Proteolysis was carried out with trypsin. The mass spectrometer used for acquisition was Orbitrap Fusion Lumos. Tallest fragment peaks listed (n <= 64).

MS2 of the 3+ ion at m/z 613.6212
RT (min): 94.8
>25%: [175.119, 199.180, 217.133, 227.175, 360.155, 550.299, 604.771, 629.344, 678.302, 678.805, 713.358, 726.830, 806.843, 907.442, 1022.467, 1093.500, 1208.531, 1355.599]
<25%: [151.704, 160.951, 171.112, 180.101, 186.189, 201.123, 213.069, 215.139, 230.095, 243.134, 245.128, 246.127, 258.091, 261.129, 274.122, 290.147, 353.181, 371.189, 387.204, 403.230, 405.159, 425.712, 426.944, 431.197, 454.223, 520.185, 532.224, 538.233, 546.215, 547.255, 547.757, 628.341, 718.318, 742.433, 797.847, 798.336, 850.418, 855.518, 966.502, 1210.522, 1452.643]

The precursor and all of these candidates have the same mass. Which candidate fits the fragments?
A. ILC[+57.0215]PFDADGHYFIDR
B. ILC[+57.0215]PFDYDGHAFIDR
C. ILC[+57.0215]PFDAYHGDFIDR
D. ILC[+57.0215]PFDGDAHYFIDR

A, peptide ILC[+57.0215]PFDADGHYFIDR.

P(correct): 0.99
Ions assigned:
ion	m/z
y1	175.119
a2	199.180
int. PF-CO	217.133
b2	227.175
int. C[+57.0215]P-CO	230.095
int. PF	245.128
int. LC[+57.0215]-CO	246.127
int. C[+57.0215]P	258.091
int. LC[+57.0215]	274.122
y2	290.147
int. PFD	360.155
b3	387.204
y3	403.230
int. C[+57.0215]PF	405.159
y6++	425.712
y7++	454.223
int. C[+57.0215]PFD	520.185
y13+++	538.233
int. PFDAD	546.215
y9++	547.255
y9++ M+1	547.757
y4	550.299
y10++	604.771
y11++	678.302
y11++ M+1	678.805
y5	713.358
y12-NH3++	718.318
y12++	726.830
y13-H2O++	797.847
y13-NH3++	798.336
y13++	806.843
y6	850.418
y7	907.442
y8	1022.467
y9	1093.500
y10	1208.531
y11	1355.599
y12	1452.643